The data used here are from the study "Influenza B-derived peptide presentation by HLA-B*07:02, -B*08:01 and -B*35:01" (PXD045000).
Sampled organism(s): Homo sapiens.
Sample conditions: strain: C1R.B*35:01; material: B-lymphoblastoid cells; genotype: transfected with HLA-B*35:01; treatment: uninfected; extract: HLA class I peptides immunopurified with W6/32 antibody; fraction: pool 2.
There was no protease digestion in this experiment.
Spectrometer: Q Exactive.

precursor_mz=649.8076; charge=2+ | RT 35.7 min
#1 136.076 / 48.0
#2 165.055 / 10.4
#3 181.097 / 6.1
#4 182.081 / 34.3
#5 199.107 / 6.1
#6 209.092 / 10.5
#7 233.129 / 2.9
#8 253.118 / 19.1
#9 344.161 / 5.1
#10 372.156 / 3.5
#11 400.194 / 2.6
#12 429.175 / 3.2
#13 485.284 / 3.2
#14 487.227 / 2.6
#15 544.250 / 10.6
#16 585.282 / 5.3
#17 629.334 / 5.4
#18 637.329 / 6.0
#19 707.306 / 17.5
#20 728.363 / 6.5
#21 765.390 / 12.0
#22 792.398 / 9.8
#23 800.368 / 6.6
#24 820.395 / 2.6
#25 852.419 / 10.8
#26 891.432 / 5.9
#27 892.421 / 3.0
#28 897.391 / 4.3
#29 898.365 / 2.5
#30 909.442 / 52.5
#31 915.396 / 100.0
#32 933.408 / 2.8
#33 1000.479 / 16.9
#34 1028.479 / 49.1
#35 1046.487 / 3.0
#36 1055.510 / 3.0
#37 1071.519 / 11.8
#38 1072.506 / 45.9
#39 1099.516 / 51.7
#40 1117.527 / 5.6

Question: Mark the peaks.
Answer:
  915.396 b8-H2O
  909.442 y8
  1099.516 b10-H2O
  1028.479 b9-H2O
  136.076 imm Y
  1072.506 y9
  182.081 y1
  253.118 y2
  765.390 y6
  852.419 y7
  209.092 b2-H2O
  800.368 b7-H2O
  199.107 a2
  637.329 y5
  891.432 y8-H2O
  1117.527 b10
  585.282 y10²⁺
  372.156 b3-H2O
  429.175 b4-H2O
  892.421 y8-NH3
  1046.487 b9
  933.408 b8
  400.194 internal-QRD
  487.227 internal-SQRD

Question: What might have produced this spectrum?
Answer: EPYGSQRDIAY
Probability: 0.99

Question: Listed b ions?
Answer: b8, b9 and b10.

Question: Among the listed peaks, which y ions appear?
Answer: y1, y2, y5, y6, y7, y8, y9 and y10.

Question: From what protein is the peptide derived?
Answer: Mediator of RNA polymerase II transcription subunit 13 (MED13, Q9UHV7), residues 1361 to 1371.

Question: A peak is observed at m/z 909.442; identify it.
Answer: Peak m/z 909.442 -> y8: the last 8 residues (GSQRDIAY), charge 1+.